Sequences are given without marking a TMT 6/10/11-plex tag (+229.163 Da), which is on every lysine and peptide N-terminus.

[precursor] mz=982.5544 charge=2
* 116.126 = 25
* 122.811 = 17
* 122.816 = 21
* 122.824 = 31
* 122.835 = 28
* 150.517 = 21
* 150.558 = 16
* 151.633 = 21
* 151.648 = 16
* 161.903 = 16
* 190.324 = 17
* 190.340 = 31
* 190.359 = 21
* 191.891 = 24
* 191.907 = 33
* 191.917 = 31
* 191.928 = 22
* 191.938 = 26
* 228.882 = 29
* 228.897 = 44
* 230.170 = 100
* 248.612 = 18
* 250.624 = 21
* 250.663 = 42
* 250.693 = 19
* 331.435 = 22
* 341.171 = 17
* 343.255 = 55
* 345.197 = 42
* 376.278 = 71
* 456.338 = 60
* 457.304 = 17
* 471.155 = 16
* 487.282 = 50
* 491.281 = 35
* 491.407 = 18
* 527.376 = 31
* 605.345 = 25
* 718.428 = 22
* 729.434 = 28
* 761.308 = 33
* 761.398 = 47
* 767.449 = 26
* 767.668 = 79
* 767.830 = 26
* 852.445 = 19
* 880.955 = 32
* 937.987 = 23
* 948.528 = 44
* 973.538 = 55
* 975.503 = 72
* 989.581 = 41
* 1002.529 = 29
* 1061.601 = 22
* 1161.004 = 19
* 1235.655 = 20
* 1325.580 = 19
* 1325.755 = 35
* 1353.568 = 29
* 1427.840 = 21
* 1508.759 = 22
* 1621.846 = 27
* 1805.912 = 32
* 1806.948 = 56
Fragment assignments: 230.170 (intact tag), 975.503 (b7+), 376.278 (y1+), 456.338 (b2+), 973.538 (p-H2O++), 343.255 (b1+), 989.581 (y7+), 527.376 (b3+), 729.434 (b5+), 1621.846 (y13+), 605.345 (y3+), 718.428 (y4+), 1508.759 (y12+), 1235.655 (y9+)
First choice: LIASDMDGTLLNDK (0.90)
Matched intensity: 31%
Cleavages seen: 8 of 13
Observed mass: 1963.094 Da

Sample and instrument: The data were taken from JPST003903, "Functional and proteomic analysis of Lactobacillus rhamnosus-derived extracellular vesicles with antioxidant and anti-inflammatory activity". Source organism: Lacticaseibacillus rhamnosus. Conditions of this sample: strain: BS-Pro-8 (KCTC 15876BP); material: bacterial vesicles (extracellular vesicles and cell-derived vesicles, pooled); method: TMT 6-plex, nano-LC C18, Orbitrap Exploris 480; tmt channels: extracellular vesicles and cell-derived vesicles. Protein digestion was performed with trypsin. Fragmentation used: HCD.